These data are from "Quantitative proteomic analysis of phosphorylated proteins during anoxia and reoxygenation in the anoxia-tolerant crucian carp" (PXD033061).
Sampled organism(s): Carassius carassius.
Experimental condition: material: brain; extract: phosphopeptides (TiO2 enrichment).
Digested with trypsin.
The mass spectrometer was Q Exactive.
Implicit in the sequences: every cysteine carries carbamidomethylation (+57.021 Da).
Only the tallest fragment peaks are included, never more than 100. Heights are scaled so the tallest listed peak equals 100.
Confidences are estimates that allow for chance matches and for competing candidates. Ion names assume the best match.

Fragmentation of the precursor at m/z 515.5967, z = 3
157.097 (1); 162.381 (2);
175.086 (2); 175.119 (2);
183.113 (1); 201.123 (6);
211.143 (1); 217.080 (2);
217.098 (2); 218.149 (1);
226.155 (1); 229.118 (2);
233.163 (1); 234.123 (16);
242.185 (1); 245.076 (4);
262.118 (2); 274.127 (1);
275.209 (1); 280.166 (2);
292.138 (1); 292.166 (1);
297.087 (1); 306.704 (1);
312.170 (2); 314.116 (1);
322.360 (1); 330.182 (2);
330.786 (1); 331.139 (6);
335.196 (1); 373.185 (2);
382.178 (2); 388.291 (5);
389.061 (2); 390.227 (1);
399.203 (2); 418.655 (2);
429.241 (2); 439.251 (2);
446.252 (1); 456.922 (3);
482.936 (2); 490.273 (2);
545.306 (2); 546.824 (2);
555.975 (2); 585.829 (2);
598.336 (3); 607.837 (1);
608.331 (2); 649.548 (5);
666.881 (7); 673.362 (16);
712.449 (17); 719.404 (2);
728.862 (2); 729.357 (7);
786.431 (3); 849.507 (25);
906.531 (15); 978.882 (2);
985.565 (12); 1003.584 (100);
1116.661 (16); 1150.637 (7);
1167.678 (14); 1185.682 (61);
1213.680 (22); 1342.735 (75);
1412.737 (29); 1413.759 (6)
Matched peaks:
mz,ion
218.149,y2
712.449,y7
849.507,y8
906.531,y9
1003.584,y10
1116.661,y11
262.118,b2
201.123,y2-NH3
1185.682,y12-H3PO4
1412.737,y13-H2O
666.881,y13-H3PO4++
331.139,b3-H3PO4
234.123,a2
482.936,precursor-H3PO4+++
211.143,internal-LP
Best hit: NFS[Phospho]LPGHGARPLAK
Conf.: very high, 99%
Chemical formula: C66H106N21O20P
Calculated mass: 1543.7661 Da
Precursor error: +1.4 ppm
Matched intensity: 55%
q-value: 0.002
Observed mass: 1543.768 Da